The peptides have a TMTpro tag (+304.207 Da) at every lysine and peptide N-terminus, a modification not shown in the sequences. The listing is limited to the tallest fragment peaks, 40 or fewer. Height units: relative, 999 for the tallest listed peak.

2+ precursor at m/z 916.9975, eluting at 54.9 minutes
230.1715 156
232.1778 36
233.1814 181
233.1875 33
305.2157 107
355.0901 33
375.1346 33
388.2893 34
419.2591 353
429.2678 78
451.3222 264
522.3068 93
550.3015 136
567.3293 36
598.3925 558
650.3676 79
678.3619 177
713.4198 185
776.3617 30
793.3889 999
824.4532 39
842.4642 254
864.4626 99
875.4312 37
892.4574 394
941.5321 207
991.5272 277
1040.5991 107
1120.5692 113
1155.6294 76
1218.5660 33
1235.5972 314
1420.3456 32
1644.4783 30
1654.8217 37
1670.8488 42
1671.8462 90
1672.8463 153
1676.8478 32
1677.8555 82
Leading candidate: NMQDVVEDFK 0.99
Modified residues: only the fixed ones | Elemental formula: C68[13C]14H131N15[15N]4O25S | Precursor error: +9.2 ppm | Bonds covered: 9 of 9 | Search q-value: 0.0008 | Protein: Keratin, type II cytoskeletal 7 (Krt7, Q9DCV7) | Position in protein: 162-171 | Taxon: Mus musculus | Neutral mass: 1831.980 Da
Fragment matches:
  793.39 b4
  598.39 y2
  892.46 b5
  419.26 b1
  1235.60 b8
  991.53 b6
  451.32 y1
  842.46 y4
  941.53 y5
  713.42 y3
  678.36 b3
  550.30 b2
  1120.57 b7
  305.22 whole tag
  1040.60 y6
  864.46 a5
  522.31 a2
  650.37 a3
  1155.63 y7
  824.45 y4-H2O
  875.43 b5-NH3
  375.13 internal MQD
  1218.57 b8-NH3
  776.36 b4-NH3

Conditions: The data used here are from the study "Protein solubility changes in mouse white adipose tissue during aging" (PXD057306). Origin (species): Mus musculus. Experimental condition: run type: fraction series; material: white adipose tissue; fraction: basic pH reverse phase fraction 26. The proteins were cleaved with trypsin. Precursors were fragmented using HCD; instrument: Q Exactive HF.